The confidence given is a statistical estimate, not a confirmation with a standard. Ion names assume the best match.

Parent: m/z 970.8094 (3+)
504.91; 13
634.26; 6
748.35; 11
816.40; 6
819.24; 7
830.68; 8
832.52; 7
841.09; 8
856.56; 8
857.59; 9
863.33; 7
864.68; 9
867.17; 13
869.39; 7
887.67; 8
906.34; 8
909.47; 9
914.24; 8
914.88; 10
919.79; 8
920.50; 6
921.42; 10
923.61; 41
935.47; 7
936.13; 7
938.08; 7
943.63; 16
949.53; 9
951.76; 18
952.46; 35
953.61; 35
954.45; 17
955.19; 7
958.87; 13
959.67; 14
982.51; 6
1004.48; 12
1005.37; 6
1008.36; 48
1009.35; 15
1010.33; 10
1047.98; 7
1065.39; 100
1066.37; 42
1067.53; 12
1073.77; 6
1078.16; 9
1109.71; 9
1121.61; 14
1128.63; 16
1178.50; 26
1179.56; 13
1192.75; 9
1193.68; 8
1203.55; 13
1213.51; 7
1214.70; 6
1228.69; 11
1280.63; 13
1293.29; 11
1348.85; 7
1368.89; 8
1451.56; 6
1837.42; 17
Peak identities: 504.91 = y8++ or y4, 634.26 = y5, 748.35 = y6, 867.17 = b16++, 869.39 = b9, 914.88 = b17-NH3++ or b17-H2O++, 923.61 = b17++, 952.46 = b18++, 982.51 = b10, 1008.36 = y8, 1009.35 = y8 isotope, 1065.39 = y9, 1066.37 = y9 isotope, 1121.61 = y19++, 1178.50 = y10, 1179.56 = y10 isotope, 1203.55 = b22++, 1368.89 = b25++, 1451.56 = y12
Peptide candidates:
1. SKAPVSVAELGEQYC[Carbamidomethyl]LLGPYNEAC[Carbamidomethyl]VR - 0.99
Precursor error: +0.4 ppm | Matched intensity: 49% | Bonds covered: 11 of 25 | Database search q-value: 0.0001 | Observed mass: 2909.406 Da | Order not fixed by the main ion series: S1-V7, A8-E9, G11-Y14, C15-L16, P19-Y20, A23-V25

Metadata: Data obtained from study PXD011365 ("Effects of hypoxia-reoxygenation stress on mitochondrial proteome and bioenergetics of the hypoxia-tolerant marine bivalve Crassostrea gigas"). Species sampled: Magallana gigas. Sample conditions: material: gill mitochondria; extract: phosphoprotein-enriched mitochondrial proteins. Enzyme used for proteolysis: trypsin. Low-resolution MS/MS; allow 0.5 m/z on fragment masses.